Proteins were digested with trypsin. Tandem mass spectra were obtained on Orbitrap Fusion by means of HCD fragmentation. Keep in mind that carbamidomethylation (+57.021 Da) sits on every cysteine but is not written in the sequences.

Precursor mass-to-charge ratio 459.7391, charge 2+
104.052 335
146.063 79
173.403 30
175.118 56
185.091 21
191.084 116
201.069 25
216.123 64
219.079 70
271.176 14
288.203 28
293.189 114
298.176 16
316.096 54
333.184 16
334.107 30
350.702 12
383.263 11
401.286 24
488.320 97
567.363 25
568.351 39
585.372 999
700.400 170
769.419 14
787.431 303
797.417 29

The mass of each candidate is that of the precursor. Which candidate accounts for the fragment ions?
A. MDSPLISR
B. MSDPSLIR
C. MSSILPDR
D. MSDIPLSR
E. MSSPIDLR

B. Matched b and y ions by option: 6 for A, 11 for B, 5 for C, 8 for D and 6 for E.

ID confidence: high, 99%
Ions assigned:
mz,ion
104.052,imm(M)
175.118,y1
185.091,internal PS
191.084,a2
201.069,b2-H2O
219.079,b2
271.176,y2-NH3
288.203,y2
293.189,y5++
298.176,internal PSL
316.096,b3-H2O
334.107,b3
350.702,y6++
401.286,y3
488.320,y4
567.363,y5-H2O
568.351,y5-NH3
585.372,y5
700.400,y6
769.419,y7-H2O
787.431,y7